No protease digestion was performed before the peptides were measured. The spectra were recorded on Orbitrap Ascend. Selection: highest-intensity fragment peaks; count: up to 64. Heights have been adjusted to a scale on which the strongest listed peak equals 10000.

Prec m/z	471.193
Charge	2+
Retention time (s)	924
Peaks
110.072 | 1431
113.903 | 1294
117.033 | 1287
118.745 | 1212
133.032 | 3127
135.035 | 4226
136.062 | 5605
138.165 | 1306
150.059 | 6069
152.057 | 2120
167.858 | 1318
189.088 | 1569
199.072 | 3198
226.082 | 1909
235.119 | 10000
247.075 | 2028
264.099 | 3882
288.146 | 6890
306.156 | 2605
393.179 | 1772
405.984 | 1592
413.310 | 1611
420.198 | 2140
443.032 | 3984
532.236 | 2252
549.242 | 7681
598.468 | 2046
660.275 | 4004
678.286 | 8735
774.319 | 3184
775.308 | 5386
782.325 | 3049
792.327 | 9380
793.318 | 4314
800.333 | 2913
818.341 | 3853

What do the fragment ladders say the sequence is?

Precursor (2+) at m/z 471.193: neutral mass 940.371 Da.

b ladder, read from the N-terminal end, beginning with a proton (1.007):
b2 235.119: +234.112 = a gap (could be A + Y, or F + S, or H + P, in either order)
b3 306.156: +71.037 = A
b(n) 420.198: +114.042 = maybe N, or G + G
b(n) 549.242: +129.044 = E
b(n) 678.286: +129.044 = E
b(n) 792.327: +114.041 = N
From the last b ion to the whole peptide (MH+, less water): 131.04 = M

Combined: [234.112 Da]A[114.042 Da]EENM. These steps give only the mass of each gap.

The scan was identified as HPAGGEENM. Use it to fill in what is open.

234.112: HP, 234.112 by calculation
114.042: GG, 114.043 by calculation
Total: 940.371 Da calculated, 940.371 Da from the precursor.

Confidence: near certain, 99%
Annotation: {"150.06": "y1", "264.10": "y2", "235.12": "b2", "306.16": "b3", "420.20": "b5", "549.24": "b6", "678.29": "b7", "792.33": "b8", "247.08": "y2-NH3", "288.15": "b3-H2O", "660.28": "b7-H2O", "774.32": "b8-H2O", "775.31": "b8-NH3", "110.07": "imm H"}